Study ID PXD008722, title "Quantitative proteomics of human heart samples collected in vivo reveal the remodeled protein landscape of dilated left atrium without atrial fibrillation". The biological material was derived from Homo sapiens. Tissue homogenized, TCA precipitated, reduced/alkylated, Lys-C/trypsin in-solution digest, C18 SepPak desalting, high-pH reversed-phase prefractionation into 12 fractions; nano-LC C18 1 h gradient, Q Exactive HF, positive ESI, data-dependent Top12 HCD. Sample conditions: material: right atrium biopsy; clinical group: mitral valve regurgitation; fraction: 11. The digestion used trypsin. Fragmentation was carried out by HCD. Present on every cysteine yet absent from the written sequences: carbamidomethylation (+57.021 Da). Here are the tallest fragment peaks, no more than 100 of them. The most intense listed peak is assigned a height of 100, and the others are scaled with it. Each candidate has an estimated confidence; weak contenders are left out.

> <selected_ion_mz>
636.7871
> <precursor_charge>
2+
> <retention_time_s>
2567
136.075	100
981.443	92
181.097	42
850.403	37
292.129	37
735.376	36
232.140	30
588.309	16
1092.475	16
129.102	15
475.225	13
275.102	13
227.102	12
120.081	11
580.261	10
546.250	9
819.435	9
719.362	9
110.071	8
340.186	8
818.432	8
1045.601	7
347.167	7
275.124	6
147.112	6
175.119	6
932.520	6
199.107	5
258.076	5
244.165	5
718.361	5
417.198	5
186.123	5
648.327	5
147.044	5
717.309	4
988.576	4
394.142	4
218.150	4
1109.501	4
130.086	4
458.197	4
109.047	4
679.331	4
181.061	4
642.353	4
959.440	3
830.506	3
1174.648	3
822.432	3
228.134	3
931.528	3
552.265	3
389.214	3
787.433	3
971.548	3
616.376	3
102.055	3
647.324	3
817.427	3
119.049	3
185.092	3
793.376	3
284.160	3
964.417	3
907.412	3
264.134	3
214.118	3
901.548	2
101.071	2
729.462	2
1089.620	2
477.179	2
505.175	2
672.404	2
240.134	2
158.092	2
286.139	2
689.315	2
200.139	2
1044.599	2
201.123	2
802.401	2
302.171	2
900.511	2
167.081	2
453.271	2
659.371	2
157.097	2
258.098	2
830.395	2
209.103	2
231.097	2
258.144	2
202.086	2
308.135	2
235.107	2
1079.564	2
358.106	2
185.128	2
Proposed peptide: YQMDFLQDGR
Posterior probability: 0.99
Mods: none; Molecular formula: C55H81N15O18S; Calculated mass: 1271.5605 Da; Protein match: Titin (TTN, Q8WZ42); Position in protein: 1337-1346; Protein's organism: Homo sapiens; Order not fixed by the main ion series: none
Peak assignments: 175.119 -> y1, 232.140 -> y2, 347.167 -> y3, 475.225 -> y4, 588.309 -> y5, 735.376 -> y6, 850.403 -> y7, 981.443 -> y8, 1109.501 -> y9, 292.129 -> b2, 158.092 -> y1-NH3, 458.197 -> y4-NH3, 964.417 -> y8-NH3, 1092.475 -> y9-NH3, 546.250 -> y9-H2O++, 275.102 -> b2-NH3, 264.134 -> a2, 389.214 -> int. FLQ, 394.142 -> int. MDF, 101.071 -> imm Q, 120.081 -> imm F, 136.075 -> imm Y